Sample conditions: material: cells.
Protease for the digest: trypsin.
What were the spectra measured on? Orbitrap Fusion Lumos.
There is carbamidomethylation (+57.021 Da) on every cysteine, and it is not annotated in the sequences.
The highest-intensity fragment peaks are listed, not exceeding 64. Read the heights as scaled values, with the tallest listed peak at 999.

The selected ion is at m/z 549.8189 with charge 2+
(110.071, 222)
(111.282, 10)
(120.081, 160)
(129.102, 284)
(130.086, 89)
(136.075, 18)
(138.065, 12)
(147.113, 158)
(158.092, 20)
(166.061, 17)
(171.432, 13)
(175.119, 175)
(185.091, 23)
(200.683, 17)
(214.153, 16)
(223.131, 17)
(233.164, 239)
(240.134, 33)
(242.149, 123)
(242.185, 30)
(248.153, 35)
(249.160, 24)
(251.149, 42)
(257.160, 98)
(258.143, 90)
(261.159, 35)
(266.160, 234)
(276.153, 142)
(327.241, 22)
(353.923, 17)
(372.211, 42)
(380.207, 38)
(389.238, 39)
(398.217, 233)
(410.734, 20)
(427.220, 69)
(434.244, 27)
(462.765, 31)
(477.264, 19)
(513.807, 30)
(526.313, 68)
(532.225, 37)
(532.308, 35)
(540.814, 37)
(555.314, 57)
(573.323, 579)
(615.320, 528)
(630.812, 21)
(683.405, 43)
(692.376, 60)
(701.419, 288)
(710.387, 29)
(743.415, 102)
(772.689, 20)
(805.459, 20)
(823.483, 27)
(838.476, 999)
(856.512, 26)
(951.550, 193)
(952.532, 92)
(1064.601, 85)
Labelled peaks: y1 +K (147.11), y2 +E (276.15), y3 +I (389.24), y5 +PS (573.32), y6 +K (701.42), y7 +H (838.48), b2 +FL (261.16), b3 +H (398.22), b4 +K (526.31), b7 +PSI (823.48), b8 +E (952.53), y1-H2O (129.10), y1-NH3 (130.09), y2-H2O (258.14), y3-NH3 (372.21), y5-H2O (555.31), y6-H2O (683.41), y7-H2O++ (410.73), b3-H2O (380.21), a2 (233.16), p-H2O++ (540.81), int. PS (185.09), int. LH (251.15), int. HK (266.16), int. PSIE (427.22), immonium H (110.07), immonium F (120.08)
Matches:
* FLHKPSIEK (prob. 0.99)
Calculated monoisotopic mass: 1097.6233 Da; Mass error: -0.1 ppm; Bonds covered: 6 of 8; Observed mass: 1097.623 Da; Stretches of unproven order: F1-L2, P5-S6